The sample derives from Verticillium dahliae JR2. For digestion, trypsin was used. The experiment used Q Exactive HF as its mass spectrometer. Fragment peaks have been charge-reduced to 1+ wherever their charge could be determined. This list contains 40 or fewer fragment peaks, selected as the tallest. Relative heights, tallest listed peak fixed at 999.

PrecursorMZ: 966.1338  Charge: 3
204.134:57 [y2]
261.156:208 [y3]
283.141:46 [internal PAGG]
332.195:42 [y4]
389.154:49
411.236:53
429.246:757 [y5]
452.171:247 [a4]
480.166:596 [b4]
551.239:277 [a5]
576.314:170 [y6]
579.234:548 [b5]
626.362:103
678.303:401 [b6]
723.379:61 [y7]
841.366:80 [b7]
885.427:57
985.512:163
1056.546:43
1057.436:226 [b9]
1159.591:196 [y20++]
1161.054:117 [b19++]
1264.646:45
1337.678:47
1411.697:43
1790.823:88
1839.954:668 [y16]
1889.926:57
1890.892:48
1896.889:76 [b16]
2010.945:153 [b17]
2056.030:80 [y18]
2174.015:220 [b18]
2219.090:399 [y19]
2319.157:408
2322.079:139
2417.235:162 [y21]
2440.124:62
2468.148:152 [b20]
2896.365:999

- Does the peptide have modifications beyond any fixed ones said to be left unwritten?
  Yes; cyclisation to pyroglutamate on the N-terminus and carbamidomethylation on C3.

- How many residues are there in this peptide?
  Number of residues: 25.

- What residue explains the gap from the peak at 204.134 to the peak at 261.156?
  The observed gap, 57.022, agrees with the residue mass of glycine (G), 57.021.

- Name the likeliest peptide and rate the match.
  [Gln->pyro-Glu]-QAC[Carbamidomethyl]HVVYTDFRPTPLQNYFFPAGGK [very strong, 99%]

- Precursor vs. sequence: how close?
  Error -0.2 ppm vs. calculated m/z 966.1340.